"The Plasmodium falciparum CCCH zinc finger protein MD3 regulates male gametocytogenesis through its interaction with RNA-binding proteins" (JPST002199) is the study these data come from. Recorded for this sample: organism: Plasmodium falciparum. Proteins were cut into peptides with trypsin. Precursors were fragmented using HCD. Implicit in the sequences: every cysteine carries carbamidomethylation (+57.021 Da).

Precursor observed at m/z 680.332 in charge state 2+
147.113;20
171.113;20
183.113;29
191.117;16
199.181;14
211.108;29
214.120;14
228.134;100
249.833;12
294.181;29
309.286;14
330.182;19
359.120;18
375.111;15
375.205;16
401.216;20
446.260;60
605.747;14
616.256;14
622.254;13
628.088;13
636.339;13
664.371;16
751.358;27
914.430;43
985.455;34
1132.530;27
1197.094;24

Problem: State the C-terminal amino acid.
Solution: Lysine, i.e. K.

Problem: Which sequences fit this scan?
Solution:
#1 LNFAYDENVFK, probability 99%

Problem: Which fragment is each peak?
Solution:
  147.113 y1
  211.108 b2-NH3
  214.120 internal NV
  228.134 b2
  294.181 y2
  359.120 internal DEN
  375.205 b3
  636.339 y5
  751.358 y6
  914.430 y7
  985.455 y8
  1132.530 y9

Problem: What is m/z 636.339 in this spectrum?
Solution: m/z 636.339 = y5; the last 5 residues (ENVFK), charge 1+.